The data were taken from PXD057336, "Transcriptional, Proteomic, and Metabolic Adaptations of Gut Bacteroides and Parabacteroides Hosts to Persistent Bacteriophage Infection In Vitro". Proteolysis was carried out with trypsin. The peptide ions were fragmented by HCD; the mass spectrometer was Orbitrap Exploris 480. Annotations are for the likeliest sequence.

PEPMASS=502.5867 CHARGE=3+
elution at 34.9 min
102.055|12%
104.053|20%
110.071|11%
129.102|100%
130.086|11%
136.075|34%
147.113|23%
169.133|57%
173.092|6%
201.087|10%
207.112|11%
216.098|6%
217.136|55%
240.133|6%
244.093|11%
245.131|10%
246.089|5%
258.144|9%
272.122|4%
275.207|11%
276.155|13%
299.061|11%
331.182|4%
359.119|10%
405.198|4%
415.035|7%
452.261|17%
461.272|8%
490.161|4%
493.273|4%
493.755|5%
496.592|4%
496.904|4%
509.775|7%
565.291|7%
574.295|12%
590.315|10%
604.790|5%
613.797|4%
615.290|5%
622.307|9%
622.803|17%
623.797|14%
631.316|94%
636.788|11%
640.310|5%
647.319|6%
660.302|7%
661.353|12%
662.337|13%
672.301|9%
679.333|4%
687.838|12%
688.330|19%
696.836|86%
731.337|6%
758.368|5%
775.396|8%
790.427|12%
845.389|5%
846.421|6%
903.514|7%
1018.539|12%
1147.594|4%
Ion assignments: 102.055: immonium E, 104.053: immonium M, 129.102: y(1)-H2O, 130.086: y(1)-NH3, 147.113: y(1), 216.098: int NE-CO, 217.136: a(2), 244.093: int NE, 245.131: b(2), 246.089: int MN, 258.144: y(2)-H2O, 276.155: y(2), 331.182: a(3), 359.119: int NED, 405.198: y(3), 452.261: y(7)^2, 490.161: int MNED, 509.775: y(8)^2, 565.291: y(9)-H2O^2, 574.295: y(9)^2, 622.307: y(10)-H2O^2, 622.803: y(10)-NH3^2, 631.316: y(10)^2, 662.337: y(5), 687.838: y(11)-H2O^2, 688.330: y(11)-NH3^2, 696.836: y(11)^2, 790.427: y(6), 903.514: y(7), 1018.539: y(8)
Proposed peptide: LMNEDIKEKEEK
Estimated probability: 0.99
Alternatives: none
Modifications: none | Elemental formula: C63H108N16O24S | Precursor error: -4.0 ppm | Explained intensity: 66% | Cleavages seen: 10 of 11 | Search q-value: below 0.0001 | From protein: Energy-dependent translational throttle protein EttA (ettA, A0A6N2RKV7) | Location: 308-319 | Protein's organism: Bacteroides intestinalis | Order not shown by the fragments: E8-K9